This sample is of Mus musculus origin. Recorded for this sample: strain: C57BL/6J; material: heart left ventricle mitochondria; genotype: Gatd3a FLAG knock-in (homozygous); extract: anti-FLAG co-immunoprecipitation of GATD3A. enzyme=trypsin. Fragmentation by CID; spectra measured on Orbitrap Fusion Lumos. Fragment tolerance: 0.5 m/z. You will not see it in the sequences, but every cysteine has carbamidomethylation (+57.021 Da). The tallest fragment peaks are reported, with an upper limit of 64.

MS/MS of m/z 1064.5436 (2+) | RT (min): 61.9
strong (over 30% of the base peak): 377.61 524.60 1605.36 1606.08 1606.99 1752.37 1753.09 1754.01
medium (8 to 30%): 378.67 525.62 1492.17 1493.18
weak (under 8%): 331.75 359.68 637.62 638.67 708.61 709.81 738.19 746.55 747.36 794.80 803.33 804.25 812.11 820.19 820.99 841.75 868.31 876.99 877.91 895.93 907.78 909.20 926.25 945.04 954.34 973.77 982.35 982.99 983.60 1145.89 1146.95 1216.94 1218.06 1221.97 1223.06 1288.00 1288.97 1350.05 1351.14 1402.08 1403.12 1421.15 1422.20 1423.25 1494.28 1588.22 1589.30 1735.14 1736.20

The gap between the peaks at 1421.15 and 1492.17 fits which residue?
The gap amounts to 71.02; the matching residue is alanine (A) at residue mass 71.04.

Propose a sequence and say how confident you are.
ITSLAQLNAANHDAAIFPGGF (confidence 0.99)

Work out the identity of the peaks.
ion	m/z
y4	377.61
y4+i	378.67
y5	524.60
y5+i	525.62
y6	637.62
y6+i	638.67
y7	708.61
b16^2	803.33
b20^2	982.35
b13	1350.05
b13+i	1351.14
y14	1402.08
b14	1421.15
b14+i	1422.20
b15	1492.17
b15+i	1493.18
b17	1752.37

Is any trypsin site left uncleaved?
No, none.